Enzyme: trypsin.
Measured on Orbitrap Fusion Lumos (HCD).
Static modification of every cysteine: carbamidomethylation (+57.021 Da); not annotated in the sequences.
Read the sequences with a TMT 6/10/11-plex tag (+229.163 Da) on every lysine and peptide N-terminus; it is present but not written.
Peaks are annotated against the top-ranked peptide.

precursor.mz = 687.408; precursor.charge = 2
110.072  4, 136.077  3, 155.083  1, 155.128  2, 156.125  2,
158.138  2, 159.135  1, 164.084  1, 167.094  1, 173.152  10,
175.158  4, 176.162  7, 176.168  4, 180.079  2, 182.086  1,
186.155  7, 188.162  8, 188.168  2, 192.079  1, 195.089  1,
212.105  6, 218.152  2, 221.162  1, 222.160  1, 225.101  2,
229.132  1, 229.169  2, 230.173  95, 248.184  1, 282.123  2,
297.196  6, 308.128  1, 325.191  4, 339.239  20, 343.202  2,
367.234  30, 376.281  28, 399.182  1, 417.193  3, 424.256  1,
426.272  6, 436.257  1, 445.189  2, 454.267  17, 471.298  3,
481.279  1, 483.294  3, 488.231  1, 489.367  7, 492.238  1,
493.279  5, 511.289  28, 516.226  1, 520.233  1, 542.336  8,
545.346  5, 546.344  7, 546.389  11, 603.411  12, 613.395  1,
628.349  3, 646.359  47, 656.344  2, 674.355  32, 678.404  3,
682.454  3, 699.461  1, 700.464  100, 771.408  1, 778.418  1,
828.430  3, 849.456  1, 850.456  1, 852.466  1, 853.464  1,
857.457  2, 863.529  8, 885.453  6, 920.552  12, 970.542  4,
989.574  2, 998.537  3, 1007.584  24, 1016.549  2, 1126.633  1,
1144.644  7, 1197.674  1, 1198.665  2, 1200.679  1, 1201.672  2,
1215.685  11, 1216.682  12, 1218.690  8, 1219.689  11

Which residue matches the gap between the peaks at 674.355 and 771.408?
For a gap of 97.053, the match is proline (P), with residue mass 97.053.

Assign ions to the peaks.
y1 (376.28) | y2 (489.37) | y3 (546.39) | y4 (603.41) | y5 (700.46) | y6 (863.53) | y7 (920.55) | y8 (1007.58) | b1 (367.23) | b2 (454.27) | b3 (511.29) | b4 (674.36) | b5 (771.41) | b6 (828.43) | b7 (885.45) | b8 (998.54) | y8-H2O (989.57) | b2-H2O (436.26) | b3-H2O (493.28) | b4-H2O (656.34) | a1 (339.24) | a2 (426.27) | a3 (483.29) | a4 (646.36) | a7 (857.46) | a8 (970.54) | prec-H2O²⁺ (678.40) | internal-PG (155.08) | internal-PGG (212.11) | internal-SGY (308.13) | internal-PGGL (325.19) | imm(H) (110.07) | imm(Y) (136.08) | whole tag (230.17)

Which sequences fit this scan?
HSGYPGGLK
Match confidence: high, 99%

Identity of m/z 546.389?
You are looking at y3 at m/z 546.389, which corresponds to the last 3 residues (GLK), charge 1+.

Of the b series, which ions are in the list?
b1, b2, b3, b4, b5, b6, b7 and b8.

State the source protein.
Large ribosomal subunit protein uL13 (rplM, B8FW04), residues 77 to 85.